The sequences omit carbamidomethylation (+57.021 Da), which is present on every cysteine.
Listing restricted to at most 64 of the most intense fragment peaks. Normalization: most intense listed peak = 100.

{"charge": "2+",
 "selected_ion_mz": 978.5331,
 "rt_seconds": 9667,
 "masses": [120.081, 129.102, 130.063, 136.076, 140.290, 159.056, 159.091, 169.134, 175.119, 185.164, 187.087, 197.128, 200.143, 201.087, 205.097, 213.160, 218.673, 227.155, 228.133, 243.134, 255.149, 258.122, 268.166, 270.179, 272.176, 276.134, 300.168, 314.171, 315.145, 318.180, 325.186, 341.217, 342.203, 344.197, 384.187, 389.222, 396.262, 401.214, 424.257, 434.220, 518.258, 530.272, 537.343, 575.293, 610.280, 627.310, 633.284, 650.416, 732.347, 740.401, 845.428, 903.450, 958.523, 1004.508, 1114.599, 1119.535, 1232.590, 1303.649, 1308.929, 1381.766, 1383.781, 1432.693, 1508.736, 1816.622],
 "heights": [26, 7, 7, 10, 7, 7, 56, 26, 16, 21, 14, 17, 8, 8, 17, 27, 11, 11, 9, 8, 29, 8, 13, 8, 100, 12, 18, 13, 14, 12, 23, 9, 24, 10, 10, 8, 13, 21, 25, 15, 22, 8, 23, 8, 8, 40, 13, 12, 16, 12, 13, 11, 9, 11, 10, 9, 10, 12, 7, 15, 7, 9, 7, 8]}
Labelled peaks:
120.081: Imm-F
129.102: y1-H2O
159.091: Imm-W
228.133: internal-VAG
268.166: internal-APV
270.179: internal-GVI
272.176: a2
276.134: internal-FGA
300.168: b2
318.180: internal-IFG
325.186: internal-GAPV
341.217: internal-AGVI
518.258: y5
575.293: b5
633.284: y6
732.347: y7
845.428: y8
958.523: y9
1114.599: y11
1381.766: y14
Peptide call: WIFGAPVAGVIIVDNGAEK
ID confidence: highly likely
Mods: none | Formula: C92H142N22O25 | Theoretical neutral mass: 1955.0516 Da | Intensity explained: 40% | Bonds covered: 8 of 18 | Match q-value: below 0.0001 | Source protein: Glutamate 5-kinase (proB, B4EUV0) | Protein positions: 268-286 | Protein's organism: Proteus mirabilis
Another precursor seems to contribute: IVELAEALDTYIPEPER, 2+, precursor 979.51. Ions: y1 175.119, b2 213.160, b3 342.203, y3 401.214, y5 627.310, y7 903.450, y11 1303.649, y12 1432.693

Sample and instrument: The study's record names Candida albicans and Proteus mirabilis HI4320. Recorded for this sample: strain: HI4320; medium: KBM cell culture medium; treatment: none (unconditioned medium); time: 5 h. The peptides result from digestion with trypsin. Instrument | Q Exactive HF.